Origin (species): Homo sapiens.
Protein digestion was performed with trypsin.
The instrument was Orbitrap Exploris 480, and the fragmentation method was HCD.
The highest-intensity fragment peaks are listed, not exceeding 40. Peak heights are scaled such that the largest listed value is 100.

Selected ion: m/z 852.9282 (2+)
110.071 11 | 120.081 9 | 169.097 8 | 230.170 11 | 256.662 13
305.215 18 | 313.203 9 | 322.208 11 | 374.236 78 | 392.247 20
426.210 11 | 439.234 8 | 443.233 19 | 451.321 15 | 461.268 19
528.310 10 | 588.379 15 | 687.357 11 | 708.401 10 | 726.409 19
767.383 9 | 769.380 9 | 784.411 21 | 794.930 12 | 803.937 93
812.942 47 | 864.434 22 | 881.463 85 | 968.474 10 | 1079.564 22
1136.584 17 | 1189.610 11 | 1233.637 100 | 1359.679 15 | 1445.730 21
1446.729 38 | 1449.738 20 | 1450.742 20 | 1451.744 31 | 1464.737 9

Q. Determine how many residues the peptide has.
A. Number of residues: 13.

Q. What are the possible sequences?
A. [+304.2071]-S[+79.9663]PGPTPPPFPGNR
P(correct): 99%
Other candidates: nothing close

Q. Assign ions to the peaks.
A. 120.081 immonium F, 305.215 cleaved tag, 426.210 y4-NH3, 439.234 internal PPPF, 443.233 y4, 528.310 b3-H3PO4, 687.357 y6, 726.409 b5-H3PO4, 767.383 y7-NH3, 784.411 y7, 803.937 precursor-H3PO4++, 864.434 y8-NH3, 881.463 y8, 1079.564 y10, 1136.584 y11, 1233.637 y12, 1359.679 b10

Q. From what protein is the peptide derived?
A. WAS/WASL-interacting protein family member 1 (WIPF1, O43516), residues 214 to 226.

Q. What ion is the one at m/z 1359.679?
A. m/z 1359.679 is due to b10, that is, the first 10 residues (SPGPTPPPFP), charge 1+.

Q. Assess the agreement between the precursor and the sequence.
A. The m/z calculates to 852.9251, so the error is +3.6 ppm.